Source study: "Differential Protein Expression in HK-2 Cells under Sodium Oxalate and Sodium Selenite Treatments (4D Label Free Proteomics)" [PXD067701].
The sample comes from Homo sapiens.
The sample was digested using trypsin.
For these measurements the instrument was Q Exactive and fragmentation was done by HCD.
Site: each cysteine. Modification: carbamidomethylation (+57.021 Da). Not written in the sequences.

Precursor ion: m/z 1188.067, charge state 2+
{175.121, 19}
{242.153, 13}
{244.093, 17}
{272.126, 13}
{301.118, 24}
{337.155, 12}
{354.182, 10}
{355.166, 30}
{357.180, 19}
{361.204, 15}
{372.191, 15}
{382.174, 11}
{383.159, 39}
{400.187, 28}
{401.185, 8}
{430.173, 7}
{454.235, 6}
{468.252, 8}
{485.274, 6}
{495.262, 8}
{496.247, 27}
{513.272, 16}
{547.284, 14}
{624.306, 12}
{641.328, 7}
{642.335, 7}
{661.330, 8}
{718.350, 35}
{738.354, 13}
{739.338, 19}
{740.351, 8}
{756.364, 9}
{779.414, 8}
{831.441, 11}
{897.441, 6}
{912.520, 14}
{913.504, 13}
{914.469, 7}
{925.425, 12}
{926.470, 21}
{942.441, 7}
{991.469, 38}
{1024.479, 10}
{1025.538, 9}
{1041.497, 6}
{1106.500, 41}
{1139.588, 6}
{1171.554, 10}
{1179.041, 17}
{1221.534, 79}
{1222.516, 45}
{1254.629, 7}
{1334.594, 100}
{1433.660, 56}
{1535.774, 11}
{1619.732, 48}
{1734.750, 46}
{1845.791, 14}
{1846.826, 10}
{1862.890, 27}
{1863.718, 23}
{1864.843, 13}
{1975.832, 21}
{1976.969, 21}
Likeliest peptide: QDGVLQDWVIDDCIGNWWR (0.99)
Elemental formula: C106H151N29O32S
Theoretical neutral mass: 2374.0801 Da
Matched intensity: 63%
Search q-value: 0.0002
Protein: Cleavage and polyadenylation specificity factor subunit 5 (NUDT21, O43809)
Location: 132-150
Species: Homo sapiens
Ion assignments: 1334.594 [y10] | 1221.534 [y9] | 1433.660 [y11] | 1106.500 [y8] | 383.159 [b4-NH3] | 991.469 [y7] | 718.350 [y5] | 400.187 [b4] | 496.247 [b5-NH3] | 301.118 [b3] | 739.338 [b7-NH3] | 357.180 [LQD internal] | 175.121 [y1] | 1179.041 [precursor-H2O 2+] | 244.093 [b2] | 513.272 [b5] | 372.191 [a4] | 361.204 [y2] | 1845.791 [y14-NH3] | 547.284 [y3] | 272.126 [DGV internal] | 242.153 [LQ internal] | 738.354 [b7-H2O] | 624.306 [b6-NH3] | 925.425 [b8-NH3] | 382.174 [b4-H2O] | 831.441 [y6] | 1024.479 [b9-NH3] | 756.364 [b7] | 401.185 [DWV internal] | 661.330 [y4] | 495.262 [b5-H2O] | 942.441 [b8] | 641.328 [b6] | 1041.497 [b9] | 485.274 [a5]